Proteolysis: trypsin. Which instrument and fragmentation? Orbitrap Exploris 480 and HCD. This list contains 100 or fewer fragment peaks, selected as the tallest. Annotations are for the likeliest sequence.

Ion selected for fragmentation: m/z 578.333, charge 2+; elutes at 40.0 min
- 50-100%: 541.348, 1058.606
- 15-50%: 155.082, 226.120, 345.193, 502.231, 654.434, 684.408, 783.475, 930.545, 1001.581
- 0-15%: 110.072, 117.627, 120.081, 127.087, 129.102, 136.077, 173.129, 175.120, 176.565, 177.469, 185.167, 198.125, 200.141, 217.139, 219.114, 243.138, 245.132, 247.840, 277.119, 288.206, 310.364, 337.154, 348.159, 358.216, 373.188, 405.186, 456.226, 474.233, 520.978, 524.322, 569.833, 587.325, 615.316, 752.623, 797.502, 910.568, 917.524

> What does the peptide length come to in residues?
The peptide is 11 residues long.

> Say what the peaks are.
120.081 -> Imm-F, 127.087 -> a2, 155.082 -> b2, 175.120 -> y1, 198.125 -> a3, 219.114 -> int(AF), 226.120 -> b3, 277.119 -> int(FE), 345.193 -> a4, 348.159 -> int(AFE), 373.188 -> b4, 474.233 -> a5, 502.231 -> b5, 524.322 -> y5-NH3, 541.348 -> y5, 587.325 -> a6, 615.316 -> b6, 654.434 -> y6, 783.475 -> y7, 930.545 -> y8, 1001.581 -> y9, 1058.606 -> y10

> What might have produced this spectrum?
#1 PGAFEIPVVAR (almost certain)

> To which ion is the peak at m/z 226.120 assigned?
The identity of the m/z 226.120 peak is b3: the first 3 residues (PGA), charge 1+.

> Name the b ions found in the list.
b2, b3, b4, b5 and b6.

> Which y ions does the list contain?
y1, y5, y6, y7, y8, y9 and y10.

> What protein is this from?
6,7-dimethyl-8-ribityllumazine synthase (ribH, A0A1M6KFX8, Desulfofundulus thermosubterraneus), residues 55 to 65.